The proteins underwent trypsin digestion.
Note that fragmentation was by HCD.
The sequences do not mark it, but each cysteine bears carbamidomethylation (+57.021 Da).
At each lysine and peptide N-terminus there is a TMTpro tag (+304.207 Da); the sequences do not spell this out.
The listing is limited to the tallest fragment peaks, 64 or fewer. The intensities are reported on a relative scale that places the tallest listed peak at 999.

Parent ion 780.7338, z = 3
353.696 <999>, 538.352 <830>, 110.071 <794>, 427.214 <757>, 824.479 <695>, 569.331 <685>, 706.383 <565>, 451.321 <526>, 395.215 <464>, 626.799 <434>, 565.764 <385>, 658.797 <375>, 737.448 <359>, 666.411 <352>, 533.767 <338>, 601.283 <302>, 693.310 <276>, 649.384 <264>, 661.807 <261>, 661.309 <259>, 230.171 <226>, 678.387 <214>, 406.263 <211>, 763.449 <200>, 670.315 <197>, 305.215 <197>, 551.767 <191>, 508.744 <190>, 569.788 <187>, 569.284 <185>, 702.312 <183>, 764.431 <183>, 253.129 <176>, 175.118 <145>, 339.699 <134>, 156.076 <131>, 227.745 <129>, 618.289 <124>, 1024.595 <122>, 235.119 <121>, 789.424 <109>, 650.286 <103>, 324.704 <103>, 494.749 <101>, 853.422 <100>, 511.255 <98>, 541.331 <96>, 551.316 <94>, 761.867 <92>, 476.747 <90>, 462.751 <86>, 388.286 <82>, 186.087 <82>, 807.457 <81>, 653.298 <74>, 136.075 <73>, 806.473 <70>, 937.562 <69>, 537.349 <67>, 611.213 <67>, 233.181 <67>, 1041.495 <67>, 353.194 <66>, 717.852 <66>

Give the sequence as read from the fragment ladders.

Precursor (3+) at m/z 780.7338: neutral mass 2339.180 Da.

y series, reading in from the C-terminus, initial value water plus a proton (19.018):
y1 451.321: +432.303 = K(+304.21)
y2 538.352: +87.031 = S
y3 666.411: +128.059 = Q
y4 737.448: +71.037 = A
y5 824.479: +87.031 = S
y6 937.562: +113.083 = L/I
y7 1024.595: +87.033 = S
From the last y ion to the intact peptide (MH+): 1315.59 = an unresolved gap

b ladder, starting at 1.007 for a proton, read from the N-terminus:
b1 406.263: +405.256 = T with the terminal +304.21
b2 569.331: +163.068 = Y
b3 706.383: +137.052 = H
b4 853.422: +147.039 = M(+15.99)

The complement of y 1024.595 lies 463.18 from b 853.422: an unresolved gap

That gives TYHM(+15.99)[gap 463.18]SLSAQSK; these steps do not settle the rest. L stands for leucine or isoleucine, which have the same mass.

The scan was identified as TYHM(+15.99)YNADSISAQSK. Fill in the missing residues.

463.18 = YNAD (calculated 463.170)
Peptide mass: 2339.171 Da (calculated).

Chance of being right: 99%
Fragment annotation:
m/z 451.321: y1
m/z 538.352: y2
m/z 666.411: y3
m/z 737.448: y4
m/z 824.479: y5
m/z 937.562: y6
m/z 1024.595: y7
m/z 406.263: b1
m/z 569.331: b2
m/z 706.383: b3
m/z 353.696: b3^2
m/z 853.422: b4
m/z 427.214: b4^2
m/z 508.744: b5^2
m/z 565.764: b6^2
m/z 601.283: b7^2
m/z 658.797: b8^2
m/z 702.312: b9^2
m/z 649.384: y3-NH3
m/z 324.704: y3-H2O^2
m/z 806.473: y5-H2O
m/z 807.457: y5-NH3
m/z 551.316: b2-H2O
m/z 789.424: b4-CH4SO
m/z 650.286: b8-NH3^2
m/z 693.310: b9-H2O^2
m/z 541.331: a2
m/z 678.387: a3
m/z 186.087: internal-NA
m/z 110.071: imm(H)
m/z 136.075: imm(Y)
m/z 305.215: whole tag